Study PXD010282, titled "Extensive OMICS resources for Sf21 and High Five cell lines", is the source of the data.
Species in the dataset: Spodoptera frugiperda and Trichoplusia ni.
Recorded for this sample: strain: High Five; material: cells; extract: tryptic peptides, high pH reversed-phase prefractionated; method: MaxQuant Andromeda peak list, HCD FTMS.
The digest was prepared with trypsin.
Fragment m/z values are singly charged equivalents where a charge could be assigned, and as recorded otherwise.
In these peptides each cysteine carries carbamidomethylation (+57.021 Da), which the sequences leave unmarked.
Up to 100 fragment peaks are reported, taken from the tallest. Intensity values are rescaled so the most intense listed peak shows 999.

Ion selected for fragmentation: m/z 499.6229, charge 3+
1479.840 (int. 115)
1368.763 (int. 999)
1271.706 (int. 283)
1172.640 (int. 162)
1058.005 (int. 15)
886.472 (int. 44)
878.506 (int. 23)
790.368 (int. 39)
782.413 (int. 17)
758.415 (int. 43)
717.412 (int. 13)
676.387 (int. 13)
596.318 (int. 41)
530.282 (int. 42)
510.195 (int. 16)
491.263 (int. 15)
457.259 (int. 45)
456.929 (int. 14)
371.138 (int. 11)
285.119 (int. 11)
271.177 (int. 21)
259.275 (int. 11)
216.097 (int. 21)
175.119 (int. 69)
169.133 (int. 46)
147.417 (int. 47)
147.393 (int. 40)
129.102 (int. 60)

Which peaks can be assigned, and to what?
| m/z | ion |
|---|---|
| 175.119 | y(1) |
| 216.097 | internal-NT |
| 456.929 | y(12) 3+ |
| 491.263 | y(4) |
| 530.282 | y(9) 2+ |
| 790.368 | y(7) |
| 1172.640 | y(10) |
| 1271.706 | y(11) |
| 1368.763 | y(12) |

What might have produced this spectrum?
{"KPVLLRPSDNTTR": 0.99}